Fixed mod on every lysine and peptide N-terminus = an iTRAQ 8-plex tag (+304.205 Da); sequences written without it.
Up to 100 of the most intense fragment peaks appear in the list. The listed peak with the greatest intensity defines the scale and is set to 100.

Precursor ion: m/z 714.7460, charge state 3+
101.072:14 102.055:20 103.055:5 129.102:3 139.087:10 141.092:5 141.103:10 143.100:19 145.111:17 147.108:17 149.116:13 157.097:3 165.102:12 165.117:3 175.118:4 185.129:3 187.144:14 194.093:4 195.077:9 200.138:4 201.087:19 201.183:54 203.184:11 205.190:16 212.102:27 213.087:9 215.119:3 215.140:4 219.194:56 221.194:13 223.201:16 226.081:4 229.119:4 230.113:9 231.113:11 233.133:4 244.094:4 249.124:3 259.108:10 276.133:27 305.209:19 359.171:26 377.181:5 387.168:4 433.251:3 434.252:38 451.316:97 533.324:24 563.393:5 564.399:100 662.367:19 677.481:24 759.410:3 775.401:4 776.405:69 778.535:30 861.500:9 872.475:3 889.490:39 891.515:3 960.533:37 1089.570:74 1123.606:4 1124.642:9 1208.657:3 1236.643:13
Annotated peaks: imm Q at 101.072 | imm E at 102.055 | int LA at 185.129 | int TI-CO at 187.144 | int AE at 201.087 | int QT-H2O at 212.102 | int TI at 215.140 | int EN-H2O at 226.081 | int VE at 229.119 | int QT at 230.113 | int EN at 244.094 | int FQ at 276.133 | intact tag at 305.209 | int FQT-H2O at 359.171 | int FQT at 377.181 | b1+ at 434.252 | y1+ at 451.316 | b2+ at 533.324 | y2+ at 564.399 | b3+ at 662.367 | y3+ at 677.481 | b4+ at 776.405 | y4+ at 778.535 | a5+ at 861.500 | b5-NH3+ at 872.475 | b5+ at 889.490 | b6+ at 960.533 | b7+ at 1089.570 | b8+ at 1236.643
Top candidate: EVENLAEFQTILK
Conf.: very strong
Monoisotopic mass: 2141.2193 Da
Error: -1.5 ppm
Explained intensity: 67%
From protein: Thioredoxin (A0A3Q1GDG8)
Location: 4-16
Organism: Acanthochromis polyacanthus
Stretches of unproven order: none

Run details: The sample is from Acanthochromis polyacanthus. enzyme=trypsin. Instrument | Q Exactive HF.